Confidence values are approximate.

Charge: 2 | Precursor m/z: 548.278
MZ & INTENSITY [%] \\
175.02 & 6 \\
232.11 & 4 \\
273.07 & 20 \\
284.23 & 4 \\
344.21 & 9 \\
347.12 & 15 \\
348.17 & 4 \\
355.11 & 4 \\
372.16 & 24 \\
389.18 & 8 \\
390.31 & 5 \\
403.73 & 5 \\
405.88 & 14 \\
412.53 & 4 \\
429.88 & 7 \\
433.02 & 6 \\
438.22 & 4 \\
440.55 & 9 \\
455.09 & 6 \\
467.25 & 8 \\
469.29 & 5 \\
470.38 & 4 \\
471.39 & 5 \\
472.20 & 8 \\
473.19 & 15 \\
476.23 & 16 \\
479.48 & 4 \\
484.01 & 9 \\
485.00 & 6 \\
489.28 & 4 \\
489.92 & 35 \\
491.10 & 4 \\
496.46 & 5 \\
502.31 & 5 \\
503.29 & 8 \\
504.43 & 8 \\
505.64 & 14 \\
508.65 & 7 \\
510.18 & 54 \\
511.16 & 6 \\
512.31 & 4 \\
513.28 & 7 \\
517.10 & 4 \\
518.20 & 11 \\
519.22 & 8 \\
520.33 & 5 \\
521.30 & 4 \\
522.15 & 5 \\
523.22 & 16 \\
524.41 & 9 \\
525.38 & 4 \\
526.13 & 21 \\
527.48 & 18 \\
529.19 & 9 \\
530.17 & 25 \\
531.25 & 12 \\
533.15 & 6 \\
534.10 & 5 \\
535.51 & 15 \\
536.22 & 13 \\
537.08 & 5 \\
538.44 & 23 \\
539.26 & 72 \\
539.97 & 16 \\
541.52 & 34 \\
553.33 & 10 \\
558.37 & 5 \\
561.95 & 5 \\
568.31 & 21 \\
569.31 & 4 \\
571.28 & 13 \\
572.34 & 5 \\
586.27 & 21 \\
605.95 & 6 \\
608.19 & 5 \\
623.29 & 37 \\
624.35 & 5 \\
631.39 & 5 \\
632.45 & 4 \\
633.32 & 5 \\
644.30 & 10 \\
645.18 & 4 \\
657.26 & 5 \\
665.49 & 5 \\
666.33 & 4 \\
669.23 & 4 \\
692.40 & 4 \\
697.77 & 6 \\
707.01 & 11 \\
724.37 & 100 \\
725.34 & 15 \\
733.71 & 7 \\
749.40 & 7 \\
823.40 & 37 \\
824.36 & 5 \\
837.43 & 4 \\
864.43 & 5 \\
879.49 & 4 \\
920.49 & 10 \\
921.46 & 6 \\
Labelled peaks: 175.02 (y1 +R), 232.11 (y2 +G), 347.12 (y3 +D), 510.18 (y4 +Y), 623.29 (y5 +L), 724.37 (y6 +T), 823.40 (y7 +V), 476.23 (y8^2 +Q), 273.07 (b3 +SGQ), 372.16 (b4 +V), 473.19 (b5 +T), 586.27 (b6 +L), 749.40 (b7 +Y), 864.43 (b8 +D), 355.11 (b4-17), 455.09 (b5-18), 568.31 (b6-18), 344.21 (a4), 539.26 (precursor-18^2), 511.16 (y4 iso1), 624.35 (y5 iso1), 725.34 (y6 iso1), 824.36 (y7 iso1)
Sequences that fit:
1. SGQVTLYDGR | 0.99
Modifications: none
Calculated mass: 1094.5356 Da
Observed mass: 1094.541 Da
Stretches of unproven order: S1-G2

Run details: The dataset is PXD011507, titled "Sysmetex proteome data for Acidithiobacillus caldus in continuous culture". Species of origin: Acidithiobacillus caldus. Experimental condition: strain: DSM 8584; genome: GCF_000175575.2; setting: axenic continuous culture, 38 °C; medium: Mackintosh basal salt medium with 5 mM potassium tetrathionate, pH 2.0. The digest was prepared with trypsin. Measured on LTQ Orbitrap Elite (CID). Fragments were measured at unit resolution, so match them within 0.5 m/z.